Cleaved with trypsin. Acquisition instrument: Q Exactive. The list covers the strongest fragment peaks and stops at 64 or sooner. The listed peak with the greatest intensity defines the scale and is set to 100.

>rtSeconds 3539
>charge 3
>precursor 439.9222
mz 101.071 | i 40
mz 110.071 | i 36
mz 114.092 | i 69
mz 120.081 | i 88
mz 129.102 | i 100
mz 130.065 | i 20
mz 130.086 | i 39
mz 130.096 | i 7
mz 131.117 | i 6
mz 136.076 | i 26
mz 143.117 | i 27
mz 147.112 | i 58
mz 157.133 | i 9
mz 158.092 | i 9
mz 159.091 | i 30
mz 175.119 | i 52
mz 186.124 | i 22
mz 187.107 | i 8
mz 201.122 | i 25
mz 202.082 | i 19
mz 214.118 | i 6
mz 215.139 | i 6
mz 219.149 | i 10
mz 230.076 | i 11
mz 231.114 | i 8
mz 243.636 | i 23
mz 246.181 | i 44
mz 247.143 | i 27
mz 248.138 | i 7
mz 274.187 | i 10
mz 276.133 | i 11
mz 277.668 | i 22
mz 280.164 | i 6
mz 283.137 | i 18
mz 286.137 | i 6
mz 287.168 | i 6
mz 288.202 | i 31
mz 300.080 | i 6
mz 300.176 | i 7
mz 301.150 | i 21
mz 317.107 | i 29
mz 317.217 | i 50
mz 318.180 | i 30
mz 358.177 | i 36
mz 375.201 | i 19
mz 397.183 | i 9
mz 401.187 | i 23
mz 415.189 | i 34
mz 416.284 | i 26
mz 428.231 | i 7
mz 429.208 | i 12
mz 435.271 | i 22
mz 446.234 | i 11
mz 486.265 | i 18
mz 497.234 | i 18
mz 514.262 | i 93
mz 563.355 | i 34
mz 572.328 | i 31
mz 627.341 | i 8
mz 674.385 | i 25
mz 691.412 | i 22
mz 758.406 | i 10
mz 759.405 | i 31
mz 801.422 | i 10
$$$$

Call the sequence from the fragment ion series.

Taking the precursor at m/z 439.9222 with its charge of 3+, we get a neutral mass of 1316.745 Da.

y series read C-terminus first; origin at water plus a proton (19.018):
y1 147.112: +128.094 = K
y2 246.181: +99.069 = V
y3 317.217: +71.036 = A
y4 416.284: +99.067 = V
y5 563.355: +147.071 = F
y6 691.412: +128.057 = Q
Gap between the last y ion and the whole peptide (MH+): 626.34 = residues not identified by this step

The b ions, taken from the N-terminus, build up from a proton (1.007):
b? 301.150: +300.143 = residues not identified by this step
b? 415.189: +114.039 = N
b? 514.262: +99.073 = V
b? 627.341: +113.079 = L/I

Sequence with mass gaps: [300.143 Da]NVLQFVAVK. L stands for leucine or isoleucine, which have the same mass.

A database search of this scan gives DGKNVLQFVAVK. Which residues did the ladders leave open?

300.143 Da is DGK, whose residues add up to 300.143.
The peptide's calculated mass is 1316.745 Da.

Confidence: 0.99
Ions assigned: 129.10 (y1-18); 514.26 (b5); 120.08 (imm. F); 147.11 (y1); 317.22 (y3); 246.18 (y2); 101.07 (imm. Q); 130.09 (y1-17); 563.36 (y5); 415.19 (b4); 318.18 (internal-FVA); 416.28 (y4); 674.39 (y6-17); 691.41 (y6); 301.15 (b3); 375.20 (internal-QFV); 497.23 (b5-17); 283.14 (b3-18); 486.27 (a5); 397.18 (b4-18); 627.34 (b6)